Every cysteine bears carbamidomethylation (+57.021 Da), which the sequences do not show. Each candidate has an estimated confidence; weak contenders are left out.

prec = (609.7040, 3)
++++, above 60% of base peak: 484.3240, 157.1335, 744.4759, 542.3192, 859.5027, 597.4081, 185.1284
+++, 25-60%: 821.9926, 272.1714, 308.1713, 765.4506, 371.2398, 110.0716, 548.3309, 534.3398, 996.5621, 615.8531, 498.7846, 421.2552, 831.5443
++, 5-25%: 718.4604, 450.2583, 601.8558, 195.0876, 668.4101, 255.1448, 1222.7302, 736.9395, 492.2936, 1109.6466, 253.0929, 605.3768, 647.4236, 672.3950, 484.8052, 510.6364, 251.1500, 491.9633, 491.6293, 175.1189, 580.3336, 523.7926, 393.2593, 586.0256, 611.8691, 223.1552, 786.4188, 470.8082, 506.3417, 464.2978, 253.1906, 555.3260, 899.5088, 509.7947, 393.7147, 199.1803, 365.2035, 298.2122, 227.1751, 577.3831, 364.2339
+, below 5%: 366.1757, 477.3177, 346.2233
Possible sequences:
1) ALLGHILLHDFLLVPR, high, 99%
Elemental formula: C88H143N23O19; Theoretical neutral mass: 1826.0931 Da; Error: -1.6 ppm; Matched intensity: 86%; Cleavages seen: 15 of 15; Organism: Homo sapiens; Observed mass: 1826.090 Da; Residues whose order the peaks leave open: none
Peak annotations: 175.1189 [y1 +R], 272.1714 [y2 +P], 371.2398 [y3 +V], 484.3240 [y4 +L], 597.4081 [y5 +L], 744.4759 [y6 +F], 859.5027 [y7 +D], 996.5621 [y8 +H], 498.7846 [y8++], 1109.6466 [y9 +L], 555.3260 [y9++], 1222.7302 [y10 +L], 611.8691 [y10++], 668.4101 [y11++ +I], 736.9395 [y12++ +H], 765.4506 [y13++ +G], 510.6364 [y13+++], 821.9926 [y14++ +L], 548.3309 [y14+++], 586.0256 [y15+++ +L], 185.1284 [b2 +AL], 298.2122 [b3 +L], 492.2936 [b5 +GH], 605.3768 [b6 +I], 718.4604 [b7 +L], 831.5443 [b8 +L], 484.8052 [b9++ +H], 542.3192 [b10++ +D], 615.8531 [b11++ +F], 672.3950 [b12++ +L], 255.1448 [y2-NH3], 157.1335 [a2], 464.2978 [a5], 577.3831 [a6], 195.0876 [internal GH], 199.1803 [internal LL-CO], 223.1552 [internal HI-CO], 227.1751 [internal LL], 251.1500 [internal HI], 253.0929 [internal HD], 308.1713 [internal LGH], 364.2339 [internal HIL], 366.1757 [internal LHD], 421.2552 [internal LLGH], 477.3177 [internal HILL], 110.0716 [immonium H]

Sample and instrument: Species: Homo sapiens. Precursors were fragmented using HCD.